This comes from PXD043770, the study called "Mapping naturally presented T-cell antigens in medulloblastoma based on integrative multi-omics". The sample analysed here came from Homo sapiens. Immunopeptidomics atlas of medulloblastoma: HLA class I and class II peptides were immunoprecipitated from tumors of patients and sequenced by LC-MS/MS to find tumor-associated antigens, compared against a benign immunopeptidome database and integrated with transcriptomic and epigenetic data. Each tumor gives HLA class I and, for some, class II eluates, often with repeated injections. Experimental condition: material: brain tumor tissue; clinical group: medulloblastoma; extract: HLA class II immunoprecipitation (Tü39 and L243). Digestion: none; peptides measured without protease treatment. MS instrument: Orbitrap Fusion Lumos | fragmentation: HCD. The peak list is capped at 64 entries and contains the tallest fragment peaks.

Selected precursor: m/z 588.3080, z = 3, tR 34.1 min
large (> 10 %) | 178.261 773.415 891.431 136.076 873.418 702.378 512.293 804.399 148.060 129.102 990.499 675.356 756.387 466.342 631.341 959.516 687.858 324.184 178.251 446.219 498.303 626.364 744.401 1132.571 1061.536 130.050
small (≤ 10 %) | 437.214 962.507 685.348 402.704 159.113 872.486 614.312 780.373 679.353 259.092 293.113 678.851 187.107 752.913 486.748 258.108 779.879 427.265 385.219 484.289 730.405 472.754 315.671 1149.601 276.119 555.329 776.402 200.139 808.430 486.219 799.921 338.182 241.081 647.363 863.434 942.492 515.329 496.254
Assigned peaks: y1-H2O = 130.050 | imm. Y = 136.076 | y1 = 148.060 | int. SV-CO = 159.113 | int. SV = 187.107 | int. AK = 200.139 | y2-H2O = 258.108 | y2-NH3 = 259.092 | y2 = 276.119 | int. YE = 293.113 | b5^2+ = 338.182 | int. AAKN = 385.219 | b6^2+ = 402.704 | int. AKNL = 427.265 | b7-H2O^2+ = 437.214 | b7^2+ = 446.219 | int. KNLQ = 484.289 | y4-NH3 = 486.219 | b8-H2O^2+ = 486.748 | b4 = 512.293 | y5-NH3 = 614.312 | y5 = 631.341 | a5 = 647.363 | b5 = 675.356 | b12-H2O^2+ = 678.851 | b12-NH3^2+ = 679.353 | y6-NH3 = 685.348 | b12^2+ = 687.858 | y6 = 702.378 | b13^2+ = 744.401 | y7-NH3 = 756.387 | y7 = 773.415 | a6 = 776.402 | b14-NH3^2+ = 799.921 | b6 = 804.399 | b14^2+ = 808.430 | a7 = 863.434 | y8 = 872.486 | b7-H2O = 873.418 | b7 = 891.431 | y9-NH3 = 942.492 | y9 = 959.516 | a8 = 962.507 | b8 = 990.499 | b9 = 1061.536 | b10 = 1132.571
Rank 1: VRQQYESVAAKNLQE (prob. 0.99)
Modified residues: none | Elemental formula: C75H123N23O26 | Calculated monoisotopic mass: 1761.9010 Da | Precursor mass error: +0.7 ppm | Explained intensity: 71% | Organism: Homo sapiens